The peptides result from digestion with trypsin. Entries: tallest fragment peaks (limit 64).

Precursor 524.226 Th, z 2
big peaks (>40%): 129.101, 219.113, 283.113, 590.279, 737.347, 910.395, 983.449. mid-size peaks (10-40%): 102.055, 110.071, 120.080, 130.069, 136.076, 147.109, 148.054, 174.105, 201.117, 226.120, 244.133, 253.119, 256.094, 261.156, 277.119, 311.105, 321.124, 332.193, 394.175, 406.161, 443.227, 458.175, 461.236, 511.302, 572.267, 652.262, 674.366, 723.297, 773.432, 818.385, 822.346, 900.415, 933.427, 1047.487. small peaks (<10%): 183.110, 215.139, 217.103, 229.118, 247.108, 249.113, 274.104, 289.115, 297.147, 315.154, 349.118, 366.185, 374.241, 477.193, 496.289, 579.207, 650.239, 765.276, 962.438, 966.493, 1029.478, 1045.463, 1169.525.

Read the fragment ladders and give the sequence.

Given a precursor m/z of 524.226 and a charge of 2+, the neutral mass equals 1046.437 Da.

Series: y; read from: C-terminus; start: water plus a proton (19.018):
y2 261.156: +242.138 = a gap, perhaps E + L/I, or K + N
y3 332.193: +71.037 = A
y4 461.236: +129.043 = E
y5 590.279: +129.043 = E
y6 737.347: +147.068 = F
y7 900.415: +163.068 = Y
Whole peptide (MH+) minus the last y ion: 147.03 = M(+15.99)

b ions in order from the N-terminus, measured from a proton (1.007):
b2 311.105: +310.098 = a gap, perhaps M(+15.99) + Y
b3 458.175: +147.070 = F

Reading, N- to C-terminus: M[+15.9949]YFEEA[242.138 Da] (unresolved stretches are given as masses).

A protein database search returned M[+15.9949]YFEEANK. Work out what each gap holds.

NK weighs 242.138, for the gap of 242.138.
Peptide mass: 1046.438 Da (calculated).

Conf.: 0.99
Matched peaks:
- 283.113: a2
- 737.347: y6
- 129.101: y1-H2O
- 590.279: y5
- 120.080: imm(F)
- 261.156: y2
- 900.415: y7
- 461.236: y4
- 332.193: y3
- 136.076: imm(Y)
- 572.267: y5-H2O
- 311.105: b2
- 244.133: y2-NH3
- 458.175: b3
- 102.055: imm(E)
- 723.297: b6-CH4SO
- 443.227: y4-H2O
- 394.175: b3-CH4SO
- 652.262: b5-CH4SO
- 406.161: int. FEE
- 247.108: b2-CH4SO